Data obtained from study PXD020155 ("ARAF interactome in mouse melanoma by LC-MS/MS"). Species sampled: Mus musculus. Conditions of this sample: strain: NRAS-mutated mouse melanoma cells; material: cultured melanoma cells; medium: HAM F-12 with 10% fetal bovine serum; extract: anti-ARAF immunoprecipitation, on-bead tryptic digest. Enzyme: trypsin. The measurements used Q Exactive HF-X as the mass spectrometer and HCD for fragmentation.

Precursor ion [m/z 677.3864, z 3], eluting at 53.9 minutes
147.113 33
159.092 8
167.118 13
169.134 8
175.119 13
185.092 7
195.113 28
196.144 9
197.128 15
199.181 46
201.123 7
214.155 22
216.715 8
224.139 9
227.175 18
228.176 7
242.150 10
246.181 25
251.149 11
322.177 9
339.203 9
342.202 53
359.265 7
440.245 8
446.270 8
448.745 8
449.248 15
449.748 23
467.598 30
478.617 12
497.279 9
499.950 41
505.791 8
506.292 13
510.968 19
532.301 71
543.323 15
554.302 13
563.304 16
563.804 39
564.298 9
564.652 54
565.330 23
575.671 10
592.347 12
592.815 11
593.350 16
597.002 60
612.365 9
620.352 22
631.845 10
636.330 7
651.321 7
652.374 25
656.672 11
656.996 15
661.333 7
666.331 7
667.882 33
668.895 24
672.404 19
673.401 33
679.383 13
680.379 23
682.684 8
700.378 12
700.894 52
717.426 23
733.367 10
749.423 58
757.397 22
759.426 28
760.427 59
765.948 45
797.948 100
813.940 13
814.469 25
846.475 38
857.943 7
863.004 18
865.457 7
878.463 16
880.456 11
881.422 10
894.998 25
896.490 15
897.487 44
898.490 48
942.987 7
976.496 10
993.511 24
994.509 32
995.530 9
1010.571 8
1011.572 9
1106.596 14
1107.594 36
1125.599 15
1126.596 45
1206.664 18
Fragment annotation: 175.12: y1, 563.30: y4, 1010.57: y8, 505.79: y8++, 1107.59: y9, 554.30: y9++, 1206.66: y10, 652.37: y11++, 700.89: y12++, 749.42: y13++, 797.95: y14++, 846.48: y15++, 564.65: y15+++, 895.00: y16++, 597.00: y16+++, 242.15: b2, 339.20: b3, 896.49: y7-NH3, 448.75: y7-NH3++, 993.51: y8-NH3, 668.90: y12-CH4SO++, 717.43: y13-CH4SO++, 765.95: y14-CH4SO++, 863.00: y16-CH4SO++, 224.14: b2-H2O, 322.18: b3-NH3, 214.16: a2, 1011.57: y8 iso1
Possible sequences:
* QLPPPPPPVPPPRPLM(+15.99)QR, probability 99%
Formula: C94H152N26O22S | Calculated mass: 2029.1295 Da | Precursor mass error: +3.9 ppm | Matched intensity: 36% | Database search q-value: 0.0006 | Protein: E3 ubiquitin-protein ligase RBBP6 (Rbbp6, P97868) | Position in protein: 336-353 | Protein's organism: Mus musculus | Observed mass: 2029.137 Da | Stretches of unproven order: Q1-L2, P11-P14, L15-Q17